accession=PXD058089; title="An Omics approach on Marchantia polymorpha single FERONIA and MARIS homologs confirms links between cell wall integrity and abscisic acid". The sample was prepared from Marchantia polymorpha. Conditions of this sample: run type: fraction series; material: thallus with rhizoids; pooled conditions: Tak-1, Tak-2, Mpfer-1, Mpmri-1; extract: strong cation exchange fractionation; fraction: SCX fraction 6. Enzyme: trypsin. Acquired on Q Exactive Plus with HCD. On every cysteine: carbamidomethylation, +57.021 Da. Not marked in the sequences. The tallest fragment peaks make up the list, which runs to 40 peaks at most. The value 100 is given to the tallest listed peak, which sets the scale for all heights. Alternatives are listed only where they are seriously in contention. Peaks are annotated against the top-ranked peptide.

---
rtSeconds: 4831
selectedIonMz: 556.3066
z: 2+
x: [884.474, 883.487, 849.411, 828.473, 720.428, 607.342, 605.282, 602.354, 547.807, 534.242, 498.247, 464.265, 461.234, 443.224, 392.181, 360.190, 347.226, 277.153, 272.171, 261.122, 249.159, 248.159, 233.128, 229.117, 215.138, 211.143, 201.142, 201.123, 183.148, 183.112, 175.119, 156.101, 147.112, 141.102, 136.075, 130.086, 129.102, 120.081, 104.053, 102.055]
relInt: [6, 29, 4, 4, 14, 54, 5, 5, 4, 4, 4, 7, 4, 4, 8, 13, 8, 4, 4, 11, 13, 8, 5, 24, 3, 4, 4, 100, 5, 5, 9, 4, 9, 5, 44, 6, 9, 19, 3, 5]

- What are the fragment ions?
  {"y1 +K": 147.112, "y2 +T": 248.159, "y3 +V": 347.226, "y5 +PY": 607.342, "y6 +L": 720.428, "y7 +Y": 883.487, "b2 +DI": 229.117, "b3 +Y": 392.181, "y1-H2O": 129.102, "y1-NH3": 130.086, "a2": 201.123, "internal LP-CO": 183.148, "internal LP": 211.143, "internal PY-CO": 233.128, "internal IY-CO": 249.159, "internal PY": 261.122, "internal IY": 277.153, "internal PYV": 360.190, "internal PYVT": 461.234, "imm(Y)": 136.075}

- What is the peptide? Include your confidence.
  - DIYLPYVTK: confident

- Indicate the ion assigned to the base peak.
  The peak at m/z 201.123 comes from a2, that is, the first 2 residues (DI), charge 1+, minus CO.

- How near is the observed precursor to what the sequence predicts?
  Taking 556.3053 as the calculated m/z, the error equals +2.3 ppm.

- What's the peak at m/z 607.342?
  The m/z 607.342 peak is y5, meaning the last 5 residues (PYVTK), charge 1+.

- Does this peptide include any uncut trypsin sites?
  Missed sites: 0.